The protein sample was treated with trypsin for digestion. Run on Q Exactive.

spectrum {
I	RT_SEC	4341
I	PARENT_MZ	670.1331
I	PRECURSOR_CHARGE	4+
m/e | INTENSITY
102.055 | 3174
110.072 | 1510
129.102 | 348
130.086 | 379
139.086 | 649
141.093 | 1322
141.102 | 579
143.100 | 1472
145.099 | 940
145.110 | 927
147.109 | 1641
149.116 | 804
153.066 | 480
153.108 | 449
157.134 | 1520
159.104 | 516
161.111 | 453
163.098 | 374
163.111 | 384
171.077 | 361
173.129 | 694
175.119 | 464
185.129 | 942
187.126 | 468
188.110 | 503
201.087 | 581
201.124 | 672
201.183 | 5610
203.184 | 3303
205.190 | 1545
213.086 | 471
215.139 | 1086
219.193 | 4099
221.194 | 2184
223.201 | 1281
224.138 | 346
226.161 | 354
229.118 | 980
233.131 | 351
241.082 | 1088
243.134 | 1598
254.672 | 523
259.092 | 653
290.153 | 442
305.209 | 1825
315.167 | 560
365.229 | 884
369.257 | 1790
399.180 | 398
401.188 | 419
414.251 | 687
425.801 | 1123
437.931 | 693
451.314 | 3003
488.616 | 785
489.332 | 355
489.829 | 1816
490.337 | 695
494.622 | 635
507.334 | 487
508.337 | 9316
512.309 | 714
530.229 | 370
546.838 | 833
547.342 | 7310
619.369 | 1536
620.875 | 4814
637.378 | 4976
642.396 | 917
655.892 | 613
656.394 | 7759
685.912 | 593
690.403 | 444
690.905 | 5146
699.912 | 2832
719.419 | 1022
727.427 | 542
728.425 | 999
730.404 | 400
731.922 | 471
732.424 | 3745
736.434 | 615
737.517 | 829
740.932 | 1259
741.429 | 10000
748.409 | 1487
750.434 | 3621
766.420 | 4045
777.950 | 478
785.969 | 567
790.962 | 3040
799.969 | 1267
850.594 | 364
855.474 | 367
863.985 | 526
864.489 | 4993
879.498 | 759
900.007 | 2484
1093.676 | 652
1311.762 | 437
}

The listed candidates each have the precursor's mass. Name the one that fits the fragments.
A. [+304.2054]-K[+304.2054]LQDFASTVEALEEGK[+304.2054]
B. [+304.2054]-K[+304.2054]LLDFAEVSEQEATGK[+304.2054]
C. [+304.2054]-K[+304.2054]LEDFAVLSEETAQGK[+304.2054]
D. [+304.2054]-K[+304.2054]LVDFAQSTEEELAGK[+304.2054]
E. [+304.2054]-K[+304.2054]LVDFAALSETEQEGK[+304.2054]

The answer is A. Series b and y, matched ions: 20 for A, 8 for B, 8 for C, 10 for D and 9 for E.

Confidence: 99%
Peaks accounted for: 102.055 immonium E; 157.134 int AL-CO; 185.129 int AL; 201.087 int EA; 215.139 int LE-CO; 226.161 y1++; 229.118 int VE; 241.082 int EE-H2O; 243.134 int LE; 254.672 y2++; 259.092 int EE; 305.209 cleaved tag; 369.257 b1++; 425.801 b2++; 451.314 y1; 489.829 b3++; 508.337 y2; 547.342 b4++; 619.369 y3-H2O; 620.875 b5++; 637.378 y3; 656.394 b6++; 690.905 b7-H2O++; 699.912 b7++; 741.429 b8-H2O++; 748.409 y4-H2O; 750.434 b8++; 766.420 y4; 790.962 b9-H2O++; 799.969 b9++; 850.594 b2; 864.489 b10++; 879.498 y5; 900.007 b11++; 1093.676 b4